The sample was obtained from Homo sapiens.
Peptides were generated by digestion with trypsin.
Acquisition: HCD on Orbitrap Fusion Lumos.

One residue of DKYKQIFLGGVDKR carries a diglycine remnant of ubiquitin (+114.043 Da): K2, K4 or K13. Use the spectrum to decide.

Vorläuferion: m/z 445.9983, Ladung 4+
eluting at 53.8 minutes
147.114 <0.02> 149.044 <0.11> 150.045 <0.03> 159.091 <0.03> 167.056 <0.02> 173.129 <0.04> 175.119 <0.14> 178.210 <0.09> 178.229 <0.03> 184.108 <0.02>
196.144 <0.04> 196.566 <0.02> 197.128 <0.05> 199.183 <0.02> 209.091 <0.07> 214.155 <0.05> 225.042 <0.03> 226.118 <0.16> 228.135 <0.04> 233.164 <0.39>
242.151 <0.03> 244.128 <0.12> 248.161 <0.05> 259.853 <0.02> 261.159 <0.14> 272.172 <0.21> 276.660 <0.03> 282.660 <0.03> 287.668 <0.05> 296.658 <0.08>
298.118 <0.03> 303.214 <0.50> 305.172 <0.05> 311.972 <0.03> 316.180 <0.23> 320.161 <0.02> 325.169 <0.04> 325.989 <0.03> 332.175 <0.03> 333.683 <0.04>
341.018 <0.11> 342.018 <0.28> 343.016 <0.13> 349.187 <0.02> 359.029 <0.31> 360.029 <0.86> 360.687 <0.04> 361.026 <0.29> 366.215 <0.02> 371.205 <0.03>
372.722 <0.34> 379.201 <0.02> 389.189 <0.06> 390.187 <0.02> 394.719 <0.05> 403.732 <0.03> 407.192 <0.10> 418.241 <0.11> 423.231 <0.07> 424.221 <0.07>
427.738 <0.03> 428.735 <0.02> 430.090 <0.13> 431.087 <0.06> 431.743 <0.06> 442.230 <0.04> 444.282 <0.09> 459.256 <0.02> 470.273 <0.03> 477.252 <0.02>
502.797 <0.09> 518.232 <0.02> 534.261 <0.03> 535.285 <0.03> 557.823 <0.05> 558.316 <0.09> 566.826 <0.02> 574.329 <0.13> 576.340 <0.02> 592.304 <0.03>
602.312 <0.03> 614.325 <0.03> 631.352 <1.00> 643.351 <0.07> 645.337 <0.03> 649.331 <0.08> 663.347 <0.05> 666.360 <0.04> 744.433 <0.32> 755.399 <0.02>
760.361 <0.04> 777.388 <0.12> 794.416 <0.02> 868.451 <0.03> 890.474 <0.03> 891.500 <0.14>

Take b2 at 244.128 and b3 at 407.192: this evidence fits K4 and not K2. Take y2 at 303.214, y7(2+) at 372.722 and y7 at 744.433: this evidence fits K4 and not K13. Site: K4. Peptide: DKYK(gg)QIFLGGVDKR.

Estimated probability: 0.99
Peak identities: y6 at 631.352 | y2 at 303.214 | internal IF-CO at 233.164 | y7(2+) at 372.722 | y7 at 744.433 | y6(2+) at 316.180 | b2-H2O at 226.118 | internal IF at 261.159 | y1 at 175.119 | y8 at 891.500 | y5 at 574.329 | b5 at 777.388 | b2 at 244.128 | y3 at 418.241 | b3 at 407.192 | y9(2+) at 502.797 | y10-NH3(2+) at 558.316 | b4 at 649.331 | internal QI-CO at 214.155 | y5(2+) at 287.668 | y10-H2O(2+) at 557.823 | b4(2+) at 325.169 | b5-NH3 at 760.361 | internal LGG at 228.135 | internal QI at 242.151 | internal K(gg)Q at 371.205 | b6 at 890.474 | y6-NH3 at 614.325 | y10(2+) at 566.826 | a3 at 379.201